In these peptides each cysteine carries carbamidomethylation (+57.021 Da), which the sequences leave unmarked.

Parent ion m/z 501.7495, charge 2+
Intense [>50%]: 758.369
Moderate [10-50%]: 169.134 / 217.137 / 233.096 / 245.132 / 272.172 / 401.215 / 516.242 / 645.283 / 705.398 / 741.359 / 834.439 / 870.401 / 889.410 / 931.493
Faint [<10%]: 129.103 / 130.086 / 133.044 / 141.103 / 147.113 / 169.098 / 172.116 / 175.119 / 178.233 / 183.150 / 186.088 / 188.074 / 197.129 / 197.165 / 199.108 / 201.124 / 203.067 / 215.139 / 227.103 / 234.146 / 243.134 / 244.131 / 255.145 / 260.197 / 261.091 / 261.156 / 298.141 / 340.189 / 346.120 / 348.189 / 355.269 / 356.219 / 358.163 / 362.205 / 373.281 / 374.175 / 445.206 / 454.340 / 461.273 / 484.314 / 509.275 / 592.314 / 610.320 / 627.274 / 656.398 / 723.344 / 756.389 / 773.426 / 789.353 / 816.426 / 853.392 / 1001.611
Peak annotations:
ion	m/z
y1	175.119
internal EP-CO	199.108
internal LE-CO	215.139
a2	217.137
internal EP	227.103
internal LE	243.134
b2	245.132
y2-NH3	255.145
y2	272.172
internal LED	358.163
internal MLE	374.175
y3	401.215
y7^2	445.206
y4	516.242
y5-H2O	627.274
y5	645.283
y6	758.369
y7	889.410
Possible identities:
* LMLEDEPR (confidence 99%)
Theoretical neutral mass: 1001.4852 Da
Mass error: -0.7 ppm
Bonds covered: 7 of 7
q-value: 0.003
Observed mass: 1001.484 Da

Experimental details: The study covers Spodoptera frugiperda and Trichoplusia ni. Experimental condition: strain: High Five; material: cells; extract: tryptic peptides, high pH reversed-phase prefractionated; method: MaxQuant Andromeda peak list, HCD FTMS. Protease: trypsin. Charge deconvolution was applied to those fragments whose charge was readable.